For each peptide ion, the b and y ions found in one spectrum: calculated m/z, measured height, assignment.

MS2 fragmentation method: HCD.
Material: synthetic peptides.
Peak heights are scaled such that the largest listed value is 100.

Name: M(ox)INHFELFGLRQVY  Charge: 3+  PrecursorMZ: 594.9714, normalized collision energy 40
182.081 97 y1+
256.618 4 b4++
261.127 12 b2+
281.150 5 y2+
330.152 5 b5++
375.170 16 b3+
394.673 8 b6++
512.229 26 b4+
565.309 18 y4+
659.297 18 b5+
678.393 18 y5+
687.853 15 b11++
735.415 100 y6+
751.882 5 b12++
788.340 49 b6+
801.417 3 b13++
882.483 50 y7+
901.424 19 b7+
995.567 11 y8+
1124.610 5 y9+
1271.678 4 y10+

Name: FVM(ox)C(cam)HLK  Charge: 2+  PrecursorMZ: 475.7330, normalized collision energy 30
147.113 15 y1+
247.144 26 b2+
260.197 12 y2+
352.665 12 y5++
394.180 5 b3+
397.256 12 y3+
402.199 31 y6++
557.286 22 y4+
691.269 7 b5+
704.322 100 y5+
803.390 24 y6+

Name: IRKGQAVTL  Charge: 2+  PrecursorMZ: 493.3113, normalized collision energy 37
132.102 28 y1+
233.150 100 y2+
270.192 13 b2+
292.187 4 b5++
327.706 19 b6++
332.218 3 y3+
377.240 14 b7++
398.287 5 b3+
427.764 4 b8++
436.769 3 y8++
455.309 7 b4+
583.367 38 b5+
654.405 84 b6+
753.473 58 b7+
854.521 7 b8+
872.531 6 y8+